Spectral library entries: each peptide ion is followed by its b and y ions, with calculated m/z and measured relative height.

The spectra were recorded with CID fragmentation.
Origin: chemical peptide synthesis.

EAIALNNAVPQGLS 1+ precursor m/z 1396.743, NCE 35
<peak mz="896.484" i="1000"/> = b9,<peak mz="1291.700" i="445"/> = b13
<peak mz="501.267" i="299"/> = y5,<peak mz="1121.595" i="82"/> = b11
<peak mz="797.415" i="66"/> = b8,<peak mz="1178.616" i="64"/> = b12
<peak mz="600.335" i="64"/> = y6,<peak mz="1083.579" i="46"/> = y11
<peak mz="899.458" i="38"/> = y9,<peak mz="1012.542" i="32"/> = y10
<peak mz="785.415" i="22"/> = y8,<peak mz="1196.663" i="21"/> = y12
<peak mz="726.378" i="18"/> = b7,<peak mz="993.536" i="13"/> = b10
<peak mz="612.335" i="12"/> = b6,<peak mz="671.372" i="6"/> = y7
<peak mz="498.292" i="4"/> = b5,<peak mz="1267.700" i="1"/> = y13
<peak mz="404.214" i="1"/> = y4

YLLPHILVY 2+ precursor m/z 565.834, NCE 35
<peak mz="949.587" i="1000"/> = b8,<peak mz="854.513" i="844"/> = y7
<peak mz="741.429" i="652"/> = y6,<peak mz="277.155" i="615"/> = b2
<peak mz="182.081" i="487"/> = y1,<peak mz="850.519" i="404"/> = b7
<peak mz="475.297" i="310"/> = b8++,<peak mz="281.150" i="249"/> = y2
<peak mz="390.239" i="184"/> = b3,<peak mz="737.434" i="158"/> = b6
<peak mz="425.763" i="112"/> = b7++,<peak mz="427.760" i="70"/> = y7++
<peak mz="624.350" i="50"/> = b5,<peak mz="394.234" i="45"/> = y3
<peak mz="644.377" i="37"/> = y5,<peak mz="507.318" i="26"/> = y4
<peak mz="967.598" i="25"/> = y8,<peak mz="487.292" i="16"/> = b4
<peak mz="369.221" i="11"/> = b6++,<peak mz="484.302" i="6"/> = y8++
<peak mz="371.218" i="3"/> = y6++,<peak mz="312.679" i="1"/> = b5++
<peak mz="322.692" i="1"/> = y5++

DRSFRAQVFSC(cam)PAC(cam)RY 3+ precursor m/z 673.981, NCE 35
<peak mz="874.903" i="1000"/> = y14++,<peak mz="761.865" i="740"/> = b13++
<peak mz="666.303" i="656"/> = y5,<peak mz="913.365" i="558"/> = y7
<peak mz="644.284" i="479"/> = y10++,<peak mz="826.333" i="345"/> = y6
<peak mz="1060.434" i="323"/> = y8,<peak mz="831.387" i="238"/> = y13++
<peak mz="841.880" i="224"/> = b14++,<peak mz="569.250" i="178"/> = y4
<peak mz="597.804" i="153"/> = b10++,<peak mz="662.337" i="134"/> = b5
<peak mz="677.820" i="121"/> = b11++,<peak mz="1159.502" i="117"/> = y9
<peak mz="506.236" i="105"/> = b4,<peak mz="333.655" i="104"/> = y5++
<peak mz="498.213" i="98"/> = y3,<peak mz="331.672" i="97"/> = b5++
<peak mz="580.255" i="92"/> = y9++,<peak mz="726.346" i="87"/> = b12++
<peak mz="431.220" i="86"/> = b7++,<peak mz="554.288" i="84"/> = b9++
<peak mz="919.930" i="76"/> = b15++,<peak mz="359.167" i="66"/> = b3
<peak mz="367.191" i="66"/> = b6++,<peak mz="733.374" i="64"/> = b6
<peak mz="480.754" i="64"/> = b8++,<peak mz="338.182" i="59"/> = y2
<peak mz="272.135" i="57"/> = b2,<peak mz="757.853" i="51"/> = y12++
<peak mz="530.721" i="49"/> = y8++,<peak mz="1358.598" i="48"/> = y11
<peak mz="861.433" i="36"/> = b7,<peak mz="457.186" i="31"/> = y7++
<peak mz="1287.561" i="27"/> = y10,<peak mz="960.501" i="23"/> = b8
<peak mz="679.803" i="17"/> = y11++,<peak mz="285.129" i="11"/> = y4++
<peak mz="1107.569" i="7"/> = b9,<peak mz="1194.601" i="2"/> = b10
<peak mz="1522.722" i="2"/> = b13

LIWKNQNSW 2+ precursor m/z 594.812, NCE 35
<peak mz="962.448" i="1000"/> = y7,<peak mz="481.728" i="523"/> = y7++
<peak mz="984.526" i="273"/> = b8,<peak mz="227.175" i="249"/> = b2
<peak mz="776.369" i="192"/> = y6,<peak mz="897.494" i="168"/> = b7
<peak mz="492.767" i="163"/> = b8++,<peak mz="292.129" i="146"/> = y2
<peak mz="205.097" i="126"/> = y1,<peak mz="783.451" i="106"/> = b6
<peak mz="648.274" i="102"/> = y5,<peak mz="538.270" i="102"/> = y8++
<peak mz="413.255" i="84"/> = b3,<peak mz="541.350" i="51"/> = b4
<peak mz="406.172" i="49"/> = y3,<peak mz="655.393" i="34"/> = b5
<peak mz="534.231" i="30"/> = y4,<peak mz="449.251" i="14"/> = b7++
<peak mz="1075.532" i="8"/> = y8,<peak mz="392.229" i="6"/> = b6++
<peak mz="271.178" i="5"/> = b4++,<peak mz="328.200" i="2"/> = b5++

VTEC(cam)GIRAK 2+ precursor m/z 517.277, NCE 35
<peak mz="467.742" i="1000"/> = y8++,<peak mz="704.387" i="663"/> = y6
<peak mz="408.705" i="540"/> = b7++,<peak mz="833.430" i="502"/> = y7
<peak mz="417.219" i="496"/> = y7++,<peak mz="544.357" i="382"/> = y5
<peak mz="374.251" i="354"/> = y3,<peak mz="487.335" i="293"/> = y4
<peak mz="816.403" i="267"/> = b7,<peak mz="887.440" i="221"/> = b8
<peak mz="201.123" i="157"/> = b2,<peak mz="490.197" i="97"/> = b4
<peak mz="352.697" i="80"/> = y6++,<peak mz="660.302" i="76"/> = b6
<peak mz="934.477" i="76"/> = y8,<peak mz="330.166" i="55"/> = b3
<peak mz="547.218" i="52"/> = b5,<peak mz="218.150" i="52"/> = y2
<peak mz="444.224" i="36"/> = b8++,<peak mz="244.171" i="12"/> = y4++
<peak mz="147.113" i="9"/> = y1

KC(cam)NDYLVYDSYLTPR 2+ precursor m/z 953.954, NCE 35
<peak mz="1014.489" i="1000"/> = y8,<peak mz="736.399" i="742"/> = y6
<peak mz="1113.557" i="671"/> = y9,<peak mz="1389.705" i="508"/> = y11
<peak mz="1226.642" i="469"/> = y10,<peak mz="1171.509" i="363"/> = b9
<peak mz="851.426" i="325"/> = y7,<peak mz="893.419" i="321"/> = b7
<peak mz="1618.775" i="190"/> = y13,<peak mz="518.203" i="186"/> = b4
<peak mz="794.350" i="152"/> = b6,<peak mz="1778.805" i="129"/> = y14
<peak mz="1056.482" i="111"/> = b8,<peak mz="373.219" i="100"/> = y3
<peak mz="649.367" i="97"/> = y5,<peak mz="1635.736" i="86"/> = b13
<peak mz="1534.688" i="83"/> = b12,<peak mz="1504.732" i="77"/> = y12
<peak mz="681.266" i="73"/> = b5,<peak mz="486.303" i="44"/> = y4
<peak mz="889.906" i="33"/> = y14++,<peak mz="1258.541" i="31"/> = b10
<peak mz="272.172" i="29"/> = y2,<peak mz="1421.604" i="25"/> = b11
<peak mz="403.176" i="18"/> = b3,<peak mz="289.133" i="16"/> = b2
<peak mz="866.898" i="14"/> = b14++,<peak mz="586.258" i="7"/> = b9++
<peak mz="695.356" i="6"/> = y11++,<peak mz="507.748" i="5"/> = y8++
<peak mz="752.870" i="4"/> = y12++,<peak mz="557.282" i="4"/> = y9++
<peak mz="1732.789" i="4"/> = b14,<peak mz="711.306" i="4"/> = b11++
<peak mz="447.213" i="3"/> = b7++,<peak mz="426.217" i="3"/> = y7++
<peak mz="818.372" i="1"/> = b13++

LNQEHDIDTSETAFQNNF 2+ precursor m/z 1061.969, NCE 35
<peak mz="1454.639" i="1000"/> = b13,<peak mz="979.430" i="792"/> = b17++
<peak mz="1601.708" i="718"/> = b14,<peak mz="669.299" i="563"/> = y5
<peak mz="1282.555" i="560"/> = b11,<peak mz="970.427" i="558"/> = y8
<peak mz="850.405" i="537"/> = b7,<peak mz="1383.602" i="480"/> = b12
<peak mz="965.432" i="417"/> = b8,<peak mz="841.384" i="399"/> = y7
<peak mz="922.408" i="344"/> = b16++,<peak mz="1729.766" i="332"/> = b15
<peak mz="522.231" i="279"/> = y4,<peak mz="1273.533" i="231"/> = y11
<peak mz="1153.512" i="229"/> = b10,<peak mz="740.336" i="214"/> = y6
<peak mz="1158.506" i="201"/> = y10,<peak mz="865.387" i="187"/> = b15++
<peak mz="737.321" i="153"/> = b6,<peak mz="948.406" i="147"/> = y16++
<peak mz="394.172" i="103"/> = y3,<peak mz="1066.480" i="60"/> = b9
<peak mz="1386.617" i="55"/> = y12,<peak mz="1638.703" i="45"/> = y14
<peak mz="1843.809" i="35"/> = b16,<peak mz="622.294" i="32"/> = b5
<peak mz="801.358" i="29"/> = b14++,<peak mz="1501.644" i="27"/> = y13
<peak mz="1005.427" i="22"/> = y17++,<peak mz="1767.746" i="19"/> = y15
<peak mz="485.235" i="19"/> = b4,<peak mz="727.823" i="15"/> = b13++
<peak mz="356.193" i="11"/> = b3,<peak mz="819.855" i="10"/> = y14++
<peak mz="577.260" i="8"/> = b10++,<peak mz="692.305" i="5"/> = b12++

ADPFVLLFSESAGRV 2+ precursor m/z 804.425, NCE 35
<peak mz="745.886" i="1000"/> = b14++,<peak mz="618.321" i="550"/> = y6
<peak mz="756.429" i="532"/> = b7,<peak mz="711.393" i="518"/> = y13++
<peak mz="705.353" i="500"/> = y7,<peak mz="852.421" i="454"/> = y8
<peak mz="903.497" i="431"/> = b8,<peak mz="990.529" i="401"/> = b9
<peak mz="1078.589" i="327"/> = y10,<peak mz="965.505" i="289"/> = y9
<peak mz="530.261" i="250"/> = b5,<peak mz="643.345" i="218"/> = b6
<peak mz="489.278" i="187"/> = y5,<peak mz="1119.572" i="162"/> = b10
<peak mz="1206.604" i="85"/> = b11,<peak mz="402.246" i="80"/> = y4
<peak mz="331.209" i="79"/> = y3,<peak mz="1177.658" i="69"/> = y11
<peak mz="1277.641" i="55"/> = b12,<peak mz="589.332" i="35"/> = y11++
<peak mz="1334.663" i="31"/> = b13,<peak mz="431.193" i="26"/> = b4
<peak mz="274.187" i="9"/> = y2,<peak mz="353.180" i="8"/> = y7++
<peak mz="1421.779" i="6"/> = y13,<peak mz="284.124" i="6"/> = b3
<peak mz="1324.726" i="3"/> = y12,<peak mz="483.256" i="3"/> = y9++
<peak mz="1490.764" i="1"/> = b14

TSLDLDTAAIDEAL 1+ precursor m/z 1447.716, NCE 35
<peak mz="1316.622" i="1000"/> = b13,<peak mz="1001.515" i="542"/> = b10
<peak mz="1245.584" i="476"/> = b12,<peak mz="888.431" i="402"/> = b9
<peak mz="1116.542" i="237"/> = b11,<peak mz="817.394" i="189"/> = b8
<peak mz="803.415" i="58"/> = y8,<peak mz="645.309" i="53"/> = b6
<peak mz="702.367" i="37"/> = y7,<peak mz="746.357" i="36"/> = b7
<peak mz="1031.526" i="32"/> = y10,<peak mz="1259.637" i="32"/> = y12
<peak mz="918.441" i="27"/> = y9,<peak mz="530.282" i="15"/> = b5
<peak mz="631.330" i="14"/> = y6,<peak mz="1146.552" i="13"/> = y11
<peak mz="560.293" i="8"/> = y5,<peak mz="1346.669" i="5"/> = y13
<peak mz="417.198" i="3"/> = b4,<peak mz="447.209" i="2"/> = y4

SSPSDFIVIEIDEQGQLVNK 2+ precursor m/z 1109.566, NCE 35
<peak mz="1272.643" i="1000"/> = y11,<peak mz="1385.727" i="795"/> = y12
<peak mz="1484.796" i="660"/> = y13,<peak mz="1030.516" i="652"/> = y9
<peak mz="1143.600" i="528"/> = y10,<peak mz="1022.534" i="503"/> = y18++
<peak mz="915.489" i="273"/> = y8,<peak mz="1075.531" i="249"/> = b10
<peak mz="946.488" i="231"/> = b9,<peak mz="658.388" i="219"/> = y6
<peak mz="1957.975" i="209"/> = b18,<peak mz="473.308" i="186"/> = y4
<peak mz="833.404" i="181"/> = b8,<peak mz="1188.615" i="174"/> = b11
<peak mz="1745.823" i="169"/> = b16,<peak mz="1560.743" i="137"/> = b14
<peak mz="1597.880" i="135"/> = y14,<peak mz="786.447" i="120"/> = y7
<peak mz="734.336" i="117"/> = b7,<peak mz="1859.975" i="110"/> = y16
<peak mz="1858.907" i="102"/> = b17,<peak mz="1303.642" i="102"/> = b12
<peak mz="1432.684" i="71"/> = b13,<peak mz="601.367" i="61"/> = y5
<peak mz="360.224" i="57"/> = y3,<peak mz="474.183" i="56"/> = b5
<peak mz="621.251" i="52"/> = b6,<peak mz="693.367" i="50"/> = y12++
<peak mz="799.443" i="43"/> = y14++,<peak mz="1617.764" i="42"/> = b15
<peak mz="1744.948" i="40"/> = y15,<peak mz="974.007" i="32"/> = y17++
<peak mz="930.491" i="21"/> = y16++,<peak mz="742.901" i="15"/> = y13++
<peak mz="572.304" i="15"/> = y10++,<peak mz="1947.007" i="7"/> = y17
<peak mz="359.156" i="6"/> = b4

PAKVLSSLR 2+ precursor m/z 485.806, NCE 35
<peak mz="575.351" i="1000"/> = y5,<peak mz="674.420" i="759"/> = y6
<peak mz="401.761" i="549"/> = y7++,<peak mz="396.261" i="465"/> = b4
<peak mz="462.267" i="327"/> = y4,<peak mz="297.192" i="232"/> = b3
<peak mz="802.515" i="201"/> = y7,<peak mz="437.279" i="177"/> = y8++
<peak mz="509.345" i="141"/> = b5,<peak mz="375.235" i="82"/> = y3
<peak mz="873.552" i="68"/> = y8,<peak mz="596.377" i="57"/> = b6
<peak mz="169.097" i="56"/> = b2,<peak mz="796.493" i="46"/> = b8
<peak mz="175.119" i="44"/> = y1,<peak mz="288.179" i="33"/> = y5++
<peak mz="288.203" i="33"/> = y2,<peak mz="683.409" i="24"/> = b7
<peak mz="342.208" i="11"/> = b7++,<peak mz="255.176" i="10"/> = b5++

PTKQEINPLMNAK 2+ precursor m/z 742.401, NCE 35
<peak mz="669.348" i="1000"/> = b12++,<peak mz="697.388" i="952"/> = b6
<peak mz="787.413" i="938"/> = y7,<peak mz="673.370" i="930"/> = y6
<peak mz="693.874" i="830"/> = y12++,<peak mz="643.350" i="736"/> = y11++
<peak mz="1029.540" i="708"/> = y9,<peak mz="1157.598" i="660"/> = y10
<peak mz="900.497" i="646"/> = y8,<peak mz="811.431" i="570"/> = b7
<peak mz="455.261" i="362"/> = b4,<peak mz="584.304" i="342"/> = b5
<peak mz="327.203" i="299"/> = b3,<peak mz="633.829" i="283"/> = b11++
<peak mz="1152.608" i="269"/> = b10,<peak mz="463.233" i="245"/> = y4
<peak mz="1021.568" i="227"/> = b9,<peak mz="332.193" i="163"/> = y3
<peak mz="579.303" i="153"/> = y10++,<peak mz="515.273" i="146"/> = y9++
<peak mz="1266.651" i="99"/> = b11,<peak mz="1285.693" i="93"/> = y11
<peak mz="511.287" i="87"/> = b9++,<peak mz="576.317" i="82"/> = y5
<peak mz="1337.688" i="80"/> = b12,<peak mz="908.484" i="61"/> = b8
<peak mz="337.189" i="56"/> = y6++,<peak mz="1386.741" i="53"/> = y12
<peak mz="349.198" i="41"/> = b6++,<peak mz="394.210" i="37"/> = y7++
<peak mz="406.219" i="19"/> = b7++,<peak mz="450.752" i="19"/> = y8++
<peak mz="218.150" i="12"/> = y2